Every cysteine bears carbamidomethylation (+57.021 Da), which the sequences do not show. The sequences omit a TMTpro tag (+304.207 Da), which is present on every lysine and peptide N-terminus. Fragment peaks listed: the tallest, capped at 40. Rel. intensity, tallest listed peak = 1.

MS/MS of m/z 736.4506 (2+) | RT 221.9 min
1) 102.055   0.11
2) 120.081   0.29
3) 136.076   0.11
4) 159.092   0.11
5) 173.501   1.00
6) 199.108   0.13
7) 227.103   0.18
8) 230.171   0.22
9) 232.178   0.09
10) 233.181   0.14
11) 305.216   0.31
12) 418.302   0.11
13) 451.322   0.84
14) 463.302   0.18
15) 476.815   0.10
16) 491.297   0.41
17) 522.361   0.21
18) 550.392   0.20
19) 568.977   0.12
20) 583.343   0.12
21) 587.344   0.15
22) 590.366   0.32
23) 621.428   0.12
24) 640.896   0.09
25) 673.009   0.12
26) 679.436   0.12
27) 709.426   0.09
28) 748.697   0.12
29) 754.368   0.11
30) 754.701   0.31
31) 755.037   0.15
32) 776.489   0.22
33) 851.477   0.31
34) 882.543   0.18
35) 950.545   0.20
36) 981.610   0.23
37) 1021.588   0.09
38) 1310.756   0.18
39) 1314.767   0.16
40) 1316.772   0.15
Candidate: WVFNVAK, fairly confident
PTMs: only the fixed ones
Molecular formula: C59[13C]14H112N12[15N]4O15
Precursor error: +1.5 ppm
Bond coverage: 5 of 6
Protein match: Nucleolar RNA helicase 2 (Ddx21, Q9JIK5)
Protein positions: 453-459
Species: Mus musculus
Neutral mass: 1470.887 Da
Termini: one end was not made by the enzyme
What each peak is: 451.32 (y1+) | 522.36 (y2+) | 621.43 (y3+) | 882.54 (y5+) | 981.61 (y6+) | 491.30 (b1+) | 590.37 (b2+) | 851.48 (b4+) | 950.55 (b5+) | 1021.59 (b6+) | 463.30 (a1+) | 120.08 (imm(F)) | 159.09 (imm(W)) | 305.22 (whole tag)

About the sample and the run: Species sampled: Mus musculus. The sample was digested using trypsin. Acquisition: HCD on Orbitrap Fusion.